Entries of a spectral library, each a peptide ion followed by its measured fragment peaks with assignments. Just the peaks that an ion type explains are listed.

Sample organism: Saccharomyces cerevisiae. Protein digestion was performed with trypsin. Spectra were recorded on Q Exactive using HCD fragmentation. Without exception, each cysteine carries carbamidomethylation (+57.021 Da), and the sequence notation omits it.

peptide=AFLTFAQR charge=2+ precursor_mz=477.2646
86.097:100[Imm-L/I] 191.118:59[a2] 622.331:51[y5] 120.081:49[Imm-F] 219.113:41[b2]
735.415:40[y6] 521.284:29[y4] 175.119:15[y1] 374.215:10[y3] 215.140:8[int LT]
717.404:5[y6-H2O] 187.145:4[int LT-CO] 84.045:4[Imm-Q-NH3] 332.196:4[b3] 74.061:3[Imm-T]
359.206:3[y6-H2O++] 433.241:3[b4]
Match probability: 99%

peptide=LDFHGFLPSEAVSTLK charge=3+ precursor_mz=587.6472
830.420:100[b7] 466.259:93[y9++] 717.336:90[b6] 834.457:80[y8] 618.382:59[y6]
931.510:53[y9] 448.277:42[y4] 747.426:42[y7] 547.347:33[y5] 802.427:23[a7]
689.337:22[a6] 147.113:18[y1] 913.498:17[y9-H2O] 570.264:15[b5] 457.254:13[y9-H2O++]
816.444:12[y8-H2O] 185.092:12[int PS] 260.197:10[y2] 513.244:9[b4] 361.245:9[y3]
157.098:9[int PS-CO] 285.135:9[int FH] 385.172:9[int PSEA] 581.643:8[precursor-H2O+++] 167.082:8[int PS-H2O]
729.419:7[y7-H2O] 129.103:7[y1-H2O] 485.251:7[a4] 996.501:7[b9-H2O] 464.240:6[b8++]
130.087:6[y1-NH3]
Match probability: 99%

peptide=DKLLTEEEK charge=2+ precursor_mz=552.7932
129.103:100[y1-H2O] 84.081:56[Imm-K-NH3] 86.097:45[Imm-L/I] 147.113:42[y1] 748.378:36[y6]
861.462:35[y7] 244.130:23[b2] 226.119:21[b2-H2O] 635.289:16[y5] 357.213:14[b3]
258.145:13[y2-H2O] 130.086:12[y1-NH3] 339.203:10[b3-H2O] 84.045:10[Imm-E-H2O] 276.156:9[y2]
405.197:8[y3] 102.056:7[Imm-E]
Match probability: 99%